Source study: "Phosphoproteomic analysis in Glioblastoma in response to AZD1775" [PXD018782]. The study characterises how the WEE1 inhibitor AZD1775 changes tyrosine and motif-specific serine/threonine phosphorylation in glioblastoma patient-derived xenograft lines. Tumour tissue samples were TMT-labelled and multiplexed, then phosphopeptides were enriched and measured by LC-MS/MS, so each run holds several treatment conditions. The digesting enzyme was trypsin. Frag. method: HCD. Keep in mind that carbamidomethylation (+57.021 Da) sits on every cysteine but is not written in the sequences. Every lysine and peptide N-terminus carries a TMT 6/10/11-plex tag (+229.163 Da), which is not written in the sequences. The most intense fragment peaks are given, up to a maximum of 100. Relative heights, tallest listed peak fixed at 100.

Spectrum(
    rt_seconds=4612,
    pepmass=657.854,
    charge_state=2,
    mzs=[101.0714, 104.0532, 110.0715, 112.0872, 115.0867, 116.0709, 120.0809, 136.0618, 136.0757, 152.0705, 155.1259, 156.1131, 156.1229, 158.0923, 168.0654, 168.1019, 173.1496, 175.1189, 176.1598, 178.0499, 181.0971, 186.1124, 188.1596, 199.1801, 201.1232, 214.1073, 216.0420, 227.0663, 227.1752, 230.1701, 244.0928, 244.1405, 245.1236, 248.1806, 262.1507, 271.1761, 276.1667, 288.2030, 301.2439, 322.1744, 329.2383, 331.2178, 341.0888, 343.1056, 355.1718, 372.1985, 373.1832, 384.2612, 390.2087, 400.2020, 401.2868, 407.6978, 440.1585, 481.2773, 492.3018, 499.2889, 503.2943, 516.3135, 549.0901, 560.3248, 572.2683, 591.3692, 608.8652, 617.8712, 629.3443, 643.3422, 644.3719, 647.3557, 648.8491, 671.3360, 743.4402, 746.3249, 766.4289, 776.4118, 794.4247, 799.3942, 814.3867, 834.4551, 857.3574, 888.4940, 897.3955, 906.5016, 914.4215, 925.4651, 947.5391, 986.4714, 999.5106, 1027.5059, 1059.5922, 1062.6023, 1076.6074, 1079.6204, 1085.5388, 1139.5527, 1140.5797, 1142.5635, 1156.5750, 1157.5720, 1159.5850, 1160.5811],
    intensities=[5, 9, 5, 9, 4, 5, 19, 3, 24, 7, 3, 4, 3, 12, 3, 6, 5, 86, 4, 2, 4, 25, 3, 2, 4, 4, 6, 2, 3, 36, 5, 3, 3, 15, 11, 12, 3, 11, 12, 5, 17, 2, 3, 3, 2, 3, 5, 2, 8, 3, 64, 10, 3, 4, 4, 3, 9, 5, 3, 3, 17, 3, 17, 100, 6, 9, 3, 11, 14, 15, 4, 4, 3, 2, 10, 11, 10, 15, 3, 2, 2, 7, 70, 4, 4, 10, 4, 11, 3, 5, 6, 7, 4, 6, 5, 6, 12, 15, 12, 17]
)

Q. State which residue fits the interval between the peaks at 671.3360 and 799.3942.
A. Taking the difference yields 128.0582, in agreement with glutamine (Q), residue mass 128.0586.

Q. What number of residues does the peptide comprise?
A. Residue count: 8.

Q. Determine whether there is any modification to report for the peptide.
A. Yes, report phosphorylation on Y2.

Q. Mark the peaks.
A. 175.1189 -> y1, 288.2030 -> y2, 401.2868 -> y3, 516.3135 -> y4, 644.3719 -> y5, 743.4402 -> y6, 986.4714 -> y7, 329.2383 -> b1, 572.2683 -> b2, 671.3360 -> b3, 799.3942 -> b4, 914.4215 -> b5, 1027.5059 -> b6, 1140.5797 -> b7, 158.0923 -> y1-NH3, 271.1761 -> y2-NH3, 384.2612 -> y3-NH3, 499.2889 -> y4-NH3, 897.3955 -> b5-NH3, 301.2439 -> a1, 643.3422 -> a3, 999.5106 -> a6, 608.8652 -> parent-H3PO4²⁺, 648.8491 -> parent-H2O²⁺, 199.1801 -> internal IL-CO, 227.1752 -> internal IL, 244.0928 -> internal QD, 343.1056 -> internal Y(+79.97)V, 101.0714 -> Imm-Q, 112.0872 -> Imm-R-NH3, 136.0757 -> Imm-Y, 216.0420 -> Imm-Y(ph), 230.1701 -> tag ion

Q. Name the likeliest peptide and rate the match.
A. VY(+79.97)VQDILR [99%]